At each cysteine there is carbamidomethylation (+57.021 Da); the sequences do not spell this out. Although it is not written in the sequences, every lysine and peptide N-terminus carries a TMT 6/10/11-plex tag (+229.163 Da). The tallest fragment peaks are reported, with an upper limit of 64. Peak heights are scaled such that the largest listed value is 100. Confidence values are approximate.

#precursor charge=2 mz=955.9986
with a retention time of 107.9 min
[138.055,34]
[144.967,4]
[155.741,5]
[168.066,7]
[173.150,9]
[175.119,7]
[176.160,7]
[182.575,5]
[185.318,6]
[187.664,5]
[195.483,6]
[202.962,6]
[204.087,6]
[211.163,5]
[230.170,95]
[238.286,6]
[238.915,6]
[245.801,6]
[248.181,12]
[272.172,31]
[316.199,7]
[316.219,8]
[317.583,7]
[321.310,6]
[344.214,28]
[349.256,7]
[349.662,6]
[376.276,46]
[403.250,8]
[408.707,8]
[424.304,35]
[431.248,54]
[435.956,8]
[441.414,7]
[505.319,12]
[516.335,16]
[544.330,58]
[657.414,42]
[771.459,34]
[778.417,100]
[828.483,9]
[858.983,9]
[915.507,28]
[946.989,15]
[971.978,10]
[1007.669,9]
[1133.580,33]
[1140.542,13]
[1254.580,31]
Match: NSLLNGSW(+31.99)GSEEK
Match confidence: fairly high, 90%
PTMs: dioxidation on W8; Formula: C76[13C]8H133N19[15N]2O29; Error: +2.1 ppm; Intensity explained: 68%; Cleavages seen: 10 of 12; Protein match: Galectin-4 (LGALS4, P56470); Species: Homo sapiens; Observed mass: 1909.983 Da; Stretches of unproven order: G9-E11
What each peak is:
230.170  cleaved tag
316.219  a1
344.214  b1
376.276  y1
403.250  a2
431.248  b2
505.319  y2
516.335  a3
544.330  b3
657.414  b4
771.459  b5
778.417  y5
828.483  b6
915.507  b7
946.989  precursor-H2O++
1133.580  b8
1140.542  y8
1254.580  y9

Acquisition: The sample comes from Homo sapiens. Recorded for this sample: material: lung tissue; clinical group: never-smoker lung adenocarcinoma without EGFR or ALK alteration; extract: tryptic peptides, high-pH reversed-phase fraction, global proteome; fraction: 12. The protein sample was treated with trypsin for digestion. Instrument: Q Exactive; fragmentation: HCD.